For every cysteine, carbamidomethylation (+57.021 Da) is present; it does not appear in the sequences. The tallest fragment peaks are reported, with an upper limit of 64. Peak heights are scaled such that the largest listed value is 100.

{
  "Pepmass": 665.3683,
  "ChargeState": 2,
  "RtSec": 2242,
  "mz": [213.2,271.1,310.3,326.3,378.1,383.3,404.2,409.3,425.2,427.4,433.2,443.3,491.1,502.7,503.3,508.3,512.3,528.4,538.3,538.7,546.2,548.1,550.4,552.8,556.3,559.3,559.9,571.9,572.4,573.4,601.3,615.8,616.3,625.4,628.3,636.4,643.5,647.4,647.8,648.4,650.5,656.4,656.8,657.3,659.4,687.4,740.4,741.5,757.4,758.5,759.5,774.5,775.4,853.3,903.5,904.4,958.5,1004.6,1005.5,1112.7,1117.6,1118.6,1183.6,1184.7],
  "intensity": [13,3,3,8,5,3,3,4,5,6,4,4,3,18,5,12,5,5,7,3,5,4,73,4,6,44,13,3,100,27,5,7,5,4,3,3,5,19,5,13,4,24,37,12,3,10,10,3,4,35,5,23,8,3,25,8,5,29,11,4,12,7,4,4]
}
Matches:
1. VLLTESDPATKR [0.99]
Monoisotopic mass: 1328.7300 Da
Precursor mass error: -6.0 ppm
Backbone bonds with an ion: 7 of 11
Protein match: Coatomer subunit beta (AB1Y20_001999, A0AB34JA88)
Residues: 178-189
Species: Prymnesium parvum
Order taken from the database: V1-L2, P8-A9, T10-R12
Peak identities: 213.2 b2+ | 326.3 b3+ | 404.2 y3+ | 409.3 b4-H2O+ | 427.4 b4+ | 502.7 y9++ | 528.4 a5+ | 538.3 b5-H2O+ | 550.4 y10-H2O++ | 556.3 b5+ | 559.3 y10++ | 572.4 y5+ | 573.4 y5+ isotope | 625.4 b6-H2O+ | 643.5 b6+ | 656.8 precursor-H2O++ | 687.4 y6+ | 740.4 b7-H2O+ | 741.5 b7-H2O+ isotope | 757.4 y7-NH3+ | 758.5 b7+ | 759.5 b7+ isotope | 774.5 y7+ | 775.4 y7+ isotope | 903.5 y8+ | 904.4 y8+ isotope | 1004.6 y9+ | 1005.5 y9+ isotope | 1117.6 y10+ | 1118.6 y10+ isotope

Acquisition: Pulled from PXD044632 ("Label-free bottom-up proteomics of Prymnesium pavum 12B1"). The sample under study is from Prymnesium parvum. Recorded for this sample: strain: 12B1; material: lyophilized cell pellet; extract: tryptic peptides (urea/SDS lysate). For digestion, trypsin was used. Precursors were fragmented using CID; instrument: Orbitrap Fusion. Expect fragment mass errors of up to 0.5 m/z.